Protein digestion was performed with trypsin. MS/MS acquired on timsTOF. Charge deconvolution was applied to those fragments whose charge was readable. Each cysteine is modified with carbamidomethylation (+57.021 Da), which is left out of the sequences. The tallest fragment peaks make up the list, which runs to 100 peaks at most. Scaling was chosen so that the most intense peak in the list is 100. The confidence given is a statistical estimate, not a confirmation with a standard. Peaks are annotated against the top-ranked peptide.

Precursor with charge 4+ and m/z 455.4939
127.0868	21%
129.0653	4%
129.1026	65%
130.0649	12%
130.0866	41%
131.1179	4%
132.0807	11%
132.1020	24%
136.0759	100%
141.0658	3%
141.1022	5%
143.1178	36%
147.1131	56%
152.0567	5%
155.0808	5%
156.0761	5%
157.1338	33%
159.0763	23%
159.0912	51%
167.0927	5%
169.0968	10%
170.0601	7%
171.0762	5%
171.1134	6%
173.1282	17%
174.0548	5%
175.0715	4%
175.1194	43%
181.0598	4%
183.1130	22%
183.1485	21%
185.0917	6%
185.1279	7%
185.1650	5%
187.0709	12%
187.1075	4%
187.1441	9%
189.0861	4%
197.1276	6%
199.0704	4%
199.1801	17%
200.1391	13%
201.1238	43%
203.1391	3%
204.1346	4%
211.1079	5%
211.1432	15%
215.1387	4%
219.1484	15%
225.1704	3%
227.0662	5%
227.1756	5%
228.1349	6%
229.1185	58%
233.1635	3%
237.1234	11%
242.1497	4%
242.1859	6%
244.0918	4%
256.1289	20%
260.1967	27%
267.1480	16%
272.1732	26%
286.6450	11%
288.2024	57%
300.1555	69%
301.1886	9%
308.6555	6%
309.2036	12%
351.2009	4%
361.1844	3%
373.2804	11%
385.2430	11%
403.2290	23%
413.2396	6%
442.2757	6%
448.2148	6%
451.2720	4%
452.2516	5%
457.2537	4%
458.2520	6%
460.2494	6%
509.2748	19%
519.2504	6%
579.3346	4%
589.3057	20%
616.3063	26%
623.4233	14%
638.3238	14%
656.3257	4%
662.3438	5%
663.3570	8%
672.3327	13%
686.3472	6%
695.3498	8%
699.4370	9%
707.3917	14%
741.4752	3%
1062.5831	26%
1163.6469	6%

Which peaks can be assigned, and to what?
y1 +K 147.1131, y2 +L 260.1967, y3 +L 373.2804, y3++ 187.1441, y5 +HL 623.4233, y9 1062.5831, b2 +LD 229.1185, b3 +A 300.1555, b4 +L 413.2396, b6 +QD 656.3257, y1-H2O 129.1026, y1-NH3 130.0866, y2-H2O 242.1859, y12-NH3++ 695.3498, b2-H2O 211.1079, a2 201.1238, a4 385.2430

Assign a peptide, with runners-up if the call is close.
LDALQDTGMNHHLLLK
Conf.: 0.99

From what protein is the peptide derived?
Nucleobindin-2 (Nucb2, P81117), residues 122 to 137.

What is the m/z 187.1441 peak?
m/z 187.1441 is y3++: the last 3 residues (LLK), charge 2+.

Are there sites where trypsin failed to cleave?
The peptide contains none.

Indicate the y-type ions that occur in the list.
y1, y2, y3, y5 and y9.